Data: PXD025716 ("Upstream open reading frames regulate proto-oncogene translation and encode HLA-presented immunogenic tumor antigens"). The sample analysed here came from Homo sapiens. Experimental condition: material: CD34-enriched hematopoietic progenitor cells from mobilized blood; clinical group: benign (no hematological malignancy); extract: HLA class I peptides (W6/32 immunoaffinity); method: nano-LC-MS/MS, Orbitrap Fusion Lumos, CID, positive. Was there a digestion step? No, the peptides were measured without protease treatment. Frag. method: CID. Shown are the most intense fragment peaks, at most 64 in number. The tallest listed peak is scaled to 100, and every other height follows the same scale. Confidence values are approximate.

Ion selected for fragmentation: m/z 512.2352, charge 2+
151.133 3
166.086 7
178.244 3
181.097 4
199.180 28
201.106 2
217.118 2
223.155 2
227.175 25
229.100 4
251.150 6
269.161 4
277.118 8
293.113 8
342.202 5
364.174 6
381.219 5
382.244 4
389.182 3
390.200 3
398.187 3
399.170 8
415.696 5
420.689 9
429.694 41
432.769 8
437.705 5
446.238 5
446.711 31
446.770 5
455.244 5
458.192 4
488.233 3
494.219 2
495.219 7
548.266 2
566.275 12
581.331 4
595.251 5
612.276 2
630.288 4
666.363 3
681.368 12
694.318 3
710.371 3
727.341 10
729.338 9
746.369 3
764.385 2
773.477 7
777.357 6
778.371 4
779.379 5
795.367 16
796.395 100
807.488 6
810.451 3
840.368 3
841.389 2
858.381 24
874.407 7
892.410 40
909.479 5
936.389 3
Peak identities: 166.086: y1, 201.106: a2, 229.100: b2, 277.118: y2-H2O, 293.113: internal YE, 389.182: y6-H2O++, 398.187: y6++, 420.689: b7-H2O++, 429.694: b7++, 437.705: y7-H2O++, 446.711: y7++, 458.192: y3, 548.266: b5-H2O, 566.275: b5, 595.251: y4, 694.318: y5, 727.341: internal PTVHYE, 729.338: b6, 777.357: y6-H2O, 795.367: y6, 840.368: b7-H2O, 858.381: b7, 874.407: y7-H2O
Top hit: MPTVHYEF [0.99]
PTMs: none
Elemental formula: C48H66N10O13S
Theoretical neutral mass: 1022.4532 Da
Bond coverage: 7 of 7
Probably mixed in: ILDGNQLHI [z=2] - 227.175: b2, 269.161: y2, 342.202: b3, 382.244: y3, 681.368: y6, 796.395: y7, 909.479: y8